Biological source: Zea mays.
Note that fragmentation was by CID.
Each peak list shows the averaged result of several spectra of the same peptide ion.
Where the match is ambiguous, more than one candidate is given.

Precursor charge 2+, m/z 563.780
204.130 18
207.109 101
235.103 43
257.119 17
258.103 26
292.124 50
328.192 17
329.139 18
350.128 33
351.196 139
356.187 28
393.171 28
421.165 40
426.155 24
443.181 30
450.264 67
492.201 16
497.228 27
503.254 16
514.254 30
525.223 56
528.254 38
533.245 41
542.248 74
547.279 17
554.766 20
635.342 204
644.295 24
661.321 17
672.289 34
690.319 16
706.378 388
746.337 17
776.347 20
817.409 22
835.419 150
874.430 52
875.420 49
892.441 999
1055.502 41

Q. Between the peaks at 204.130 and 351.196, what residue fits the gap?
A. The peaks are 147.066 apart, matching phenylalanine (F) with residue mass 147.068.

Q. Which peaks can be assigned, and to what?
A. y9+ 892.44, y7+ 706.38, y6+ 635.34, y8+ 835.42, y3+ 351.20, a2+ 207.11, y4+ 450.26, y9-H2O+ 874.43, b3+ 292.12, y9-NH3+ 875.42, b2+ 235.10, y10+ 1055.50, b4+ 421.17, y10++ 528.25, internal YGE 350.13, internal AANV 356.19, a4+ 393.17, internal GEA 258.10, y8-H2O+ 817.41, precursor-H2O++ 554.77, b8+ 776.35, internal GEAA 329.14, y2+ 204.13, y5-NH3+ 547.28, internal AAN 257.12, b5+ 492.20

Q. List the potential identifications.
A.
* AYGEAANVFGK | very strong

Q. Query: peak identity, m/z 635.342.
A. m/z 635.342, ion y6+, the last 6 residues (ANVFGK), charge 1+.